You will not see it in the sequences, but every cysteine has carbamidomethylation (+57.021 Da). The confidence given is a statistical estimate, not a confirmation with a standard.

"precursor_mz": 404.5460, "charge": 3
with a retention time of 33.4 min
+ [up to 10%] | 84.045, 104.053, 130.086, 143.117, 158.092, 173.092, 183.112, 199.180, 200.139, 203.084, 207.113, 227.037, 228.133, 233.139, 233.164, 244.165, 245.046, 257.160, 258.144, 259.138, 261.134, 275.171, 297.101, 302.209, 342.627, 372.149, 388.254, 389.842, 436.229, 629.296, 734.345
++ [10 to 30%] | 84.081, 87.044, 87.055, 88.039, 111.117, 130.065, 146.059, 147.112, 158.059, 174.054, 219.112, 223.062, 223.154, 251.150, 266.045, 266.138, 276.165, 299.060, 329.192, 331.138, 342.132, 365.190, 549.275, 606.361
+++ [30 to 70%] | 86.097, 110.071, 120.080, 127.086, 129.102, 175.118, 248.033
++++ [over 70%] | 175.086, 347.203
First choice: NLHINAW[Oxidation]ATR
Conf.: 90%
Formula: C53H82N18O15
Bonds covered: 6 of 9
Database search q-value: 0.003
From protein: Alginate export domain-containing protein (NITMOv2_4425, A0A0K2GIM6)
Protein positions: 385-394
Order not shown by the fragments: N1-L2, I4-A6
Fragment matches: 86.10 -> imm L/I, 87.06 -> a1, 110.07 -> imm H, 158.09 -> y1-NH3, 175.12 -> y1, 200.14 -> a2, 228.13 -> b2, 259.14 -> y2-NH3, 266.14 -> y4-H2O++, 276.17 -> y2, 329.19 -> y3-H2O, 347.20 -> y3, 365.19 -> b3, 436.23 -> internal HINA, 549.28 -> y4

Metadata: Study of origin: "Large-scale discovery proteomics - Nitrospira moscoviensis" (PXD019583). The sample material stems from Nitrospira moscoviensis. Conditions of this sample: run type: fraction series; strain: M-1; genome: NZ_CP011801.1; material: cells; medium: NOB mineral salts medium with nitrite; setting: membrane bioreactor, steady state; extract: soluble protein fraction, high pH reversed-phase fractionated; fraction: high pH fraction 6. Protein digestion was performed with trypsin. The experiment used Q Exactive as its mass spectrometer.